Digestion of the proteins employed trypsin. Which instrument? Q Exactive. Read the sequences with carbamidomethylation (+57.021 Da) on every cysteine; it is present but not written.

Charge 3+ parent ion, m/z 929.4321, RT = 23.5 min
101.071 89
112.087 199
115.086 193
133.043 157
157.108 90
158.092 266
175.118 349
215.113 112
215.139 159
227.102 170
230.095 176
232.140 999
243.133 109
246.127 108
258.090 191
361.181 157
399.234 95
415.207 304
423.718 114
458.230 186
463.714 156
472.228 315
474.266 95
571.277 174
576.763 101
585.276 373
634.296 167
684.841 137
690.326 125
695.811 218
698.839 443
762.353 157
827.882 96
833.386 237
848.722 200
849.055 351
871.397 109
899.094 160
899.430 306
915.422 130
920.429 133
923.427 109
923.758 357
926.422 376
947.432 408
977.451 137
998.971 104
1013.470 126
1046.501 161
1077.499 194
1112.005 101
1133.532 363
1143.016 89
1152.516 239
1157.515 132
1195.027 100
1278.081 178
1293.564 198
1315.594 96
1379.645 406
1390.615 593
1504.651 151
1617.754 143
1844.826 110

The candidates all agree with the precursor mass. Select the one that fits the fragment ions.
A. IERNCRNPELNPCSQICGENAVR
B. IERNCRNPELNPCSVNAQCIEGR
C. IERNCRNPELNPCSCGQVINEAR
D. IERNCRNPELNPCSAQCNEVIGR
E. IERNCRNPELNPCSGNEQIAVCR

B, peptide IERNCRNPELNPCSVNAQCIEGR.

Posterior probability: 0.99
Fragment ions: y1 +R at 175.118; y2 +G at 232.140; y3 +E at 361.181; y4 +I at 474.266; y5 +C at 634.296; y6 +Q at 762.353; y7 +A at 833.386; y8 +N at 947.432; y9 +V at 1046.501; y10 +S at 1133.532; y11 +C at 1293.564; y12 +P at 1390.615; y12^2 at 695.811; y13 +N at 1504.651; y14 +L at 1617.754; y21^3 at 848.722; b2 +IE at 243.133; b3 +R at 399.234; b6^2 +NCR at 415.207; b7^2 +N at 472.228; b9^2 +PE at 585.276; b11^2 +LN at 698.839; b15^2 at 920.429; b16^2 +N at 977.451; b21^2 at 1278.081; y1-H2O at 157.108; y1-NH3 at 158.092; y2-NH3 at 215.113; b7-NH3 at 926.422; b7-NH3^2 at 463.714; b9-NH3 at 1152.516; b9-NH3^2 at 576.763; b11-NH3 at 1379.645; b11-NH3^2 at 690.326; a2 at 215.139; precursor-H2O^3 at 923.427; precursor-NH3^3 at 923.758; internal PE at 227.102; internal PC-CO at 230.095; internal PC at 258.090; immonium Q at 101.071; immonium R-NH3 at 112.087; immonium C(cam) at 133.043; y21^3 iso1 at 849.055